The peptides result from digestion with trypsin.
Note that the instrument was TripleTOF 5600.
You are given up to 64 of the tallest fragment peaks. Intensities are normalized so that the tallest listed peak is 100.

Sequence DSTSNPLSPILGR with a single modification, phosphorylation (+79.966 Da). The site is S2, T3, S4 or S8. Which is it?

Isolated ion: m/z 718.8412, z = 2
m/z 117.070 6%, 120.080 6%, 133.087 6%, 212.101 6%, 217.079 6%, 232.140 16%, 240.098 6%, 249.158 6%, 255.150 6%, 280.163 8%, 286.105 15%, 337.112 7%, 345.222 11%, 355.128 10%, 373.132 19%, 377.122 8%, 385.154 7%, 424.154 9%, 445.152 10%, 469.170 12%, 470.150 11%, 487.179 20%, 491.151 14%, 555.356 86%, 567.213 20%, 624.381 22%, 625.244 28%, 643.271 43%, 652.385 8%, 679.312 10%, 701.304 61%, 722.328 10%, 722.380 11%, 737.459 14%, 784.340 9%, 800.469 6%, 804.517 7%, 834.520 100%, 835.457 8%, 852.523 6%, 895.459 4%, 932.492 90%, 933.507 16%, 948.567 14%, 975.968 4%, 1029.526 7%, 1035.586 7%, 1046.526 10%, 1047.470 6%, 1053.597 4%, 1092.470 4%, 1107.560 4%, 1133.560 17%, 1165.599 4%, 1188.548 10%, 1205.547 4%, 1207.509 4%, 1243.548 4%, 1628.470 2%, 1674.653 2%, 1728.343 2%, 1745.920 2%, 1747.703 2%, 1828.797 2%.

Agreement with y7 at 835.457, y8 at 932.492 and y9 at 1046.526 is found for S8 but not for S4. S8 fits y8 at 932.492, y9 at 1046.526 and y10 at 1133.560; the alternative, T3, fails to. Putting the modification on S8 matches y8 at 932.492, y9 at 1046.526 and y10 at 1133.560; putting it on S2 does not. With the modification at S8, the peptide reads DSTSNPLS[Phospho]PILGR.

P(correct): 99%
Explained peaks: 232.140 is y2 | 345.222 is y3 | 555.356 is y5 | 835.457 is y7 | 932.492 is y8 | 1046.526 is y9 | 1133.560 is y10 | 1092.470 is b10 | 1205.547 is b11 | 624.381 is y6-H3PO4 | 737.459 is y7-H3PO4 | 834.520 is y8-H3PO4 | 948.567 is y9-H3PO4 | 1029.526 is y9-NH3 | 1035.586 is y10-H3PO4 | 286.105 is b3-H2O | 373.132 is b4-H2O | 487.179 is b5-H2O | 784.340 is b8-H3PO4 | 1107.560 is b11-H3PO4 | 212.101 is int. NP